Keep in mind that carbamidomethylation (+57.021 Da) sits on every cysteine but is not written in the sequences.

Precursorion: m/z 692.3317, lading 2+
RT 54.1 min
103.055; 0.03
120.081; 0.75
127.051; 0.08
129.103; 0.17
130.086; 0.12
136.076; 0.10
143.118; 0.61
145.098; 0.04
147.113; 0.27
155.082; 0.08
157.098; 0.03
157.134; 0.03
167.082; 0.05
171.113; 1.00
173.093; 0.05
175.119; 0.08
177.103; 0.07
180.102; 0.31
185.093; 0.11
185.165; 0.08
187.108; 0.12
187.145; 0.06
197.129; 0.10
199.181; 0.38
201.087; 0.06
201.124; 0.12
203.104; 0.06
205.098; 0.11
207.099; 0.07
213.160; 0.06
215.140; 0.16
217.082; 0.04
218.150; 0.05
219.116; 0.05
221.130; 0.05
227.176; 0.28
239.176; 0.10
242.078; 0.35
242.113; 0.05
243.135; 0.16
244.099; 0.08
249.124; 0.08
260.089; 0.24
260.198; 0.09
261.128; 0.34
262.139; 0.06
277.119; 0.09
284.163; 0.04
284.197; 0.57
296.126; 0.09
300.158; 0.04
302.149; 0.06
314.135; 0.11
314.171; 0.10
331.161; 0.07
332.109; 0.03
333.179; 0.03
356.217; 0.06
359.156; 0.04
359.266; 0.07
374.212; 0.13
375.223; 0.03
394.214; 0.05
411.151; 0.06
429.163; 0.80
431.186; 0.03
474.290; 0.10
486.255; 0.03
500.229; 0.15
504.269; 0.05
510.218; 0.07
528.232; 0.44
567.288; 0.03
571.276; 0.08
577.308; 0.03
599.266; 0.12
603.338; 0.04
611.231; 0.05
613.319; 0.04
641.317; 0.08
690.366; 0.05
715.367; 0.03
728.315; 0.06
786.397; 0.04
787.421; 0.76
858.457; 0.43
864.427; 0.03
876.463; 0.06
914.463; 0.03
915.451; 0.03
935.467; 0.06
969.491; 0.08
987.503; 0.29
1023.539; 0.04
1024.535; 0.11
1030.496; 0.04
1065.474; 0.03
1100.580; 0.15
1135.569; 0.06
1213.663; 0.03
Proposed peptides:
- ATFEAASELMDAK (prob. 90%)
Modified residues: none | Formula: C59H94N14O22S | Mass error: +7.3 ppm | Matched intensity: 14% | Backbone bonds with an ion: 7 of 12 | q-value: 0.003 | Measured neutral mass: 1382.649 Da | Order taken from the database: A1-T2, F3-E4, A6-E8, L9-M10
Fragment assignments:
ion	m/z
y1	147.113
y2	218.150
y3	333.179
y5	577.308
y8	864.427
y9	935.467
b2	173.093
y1-H2O	129.103
y1-NH3	130.086
y2-NH3	201.124
b2-H2O	155.082
b3-H2O	302.149
b4-H2O	431.186
a2	145.098
Imm-F	120.081

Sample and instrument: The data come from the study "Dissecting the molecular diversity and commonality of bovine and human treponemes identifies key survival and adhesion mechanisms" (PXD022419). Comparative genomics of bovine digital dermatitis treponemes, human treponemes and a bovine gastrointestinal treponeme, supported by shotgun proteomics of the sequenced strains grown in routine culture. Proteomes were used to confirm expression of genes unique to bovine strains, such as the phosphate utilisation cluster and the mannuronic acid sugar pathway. Sample conditions: organism: Treponema sp. T19; material: cell pellet. Proteins were subjected to digestion with trypsin. For these measurements the instrument was Q Exactive.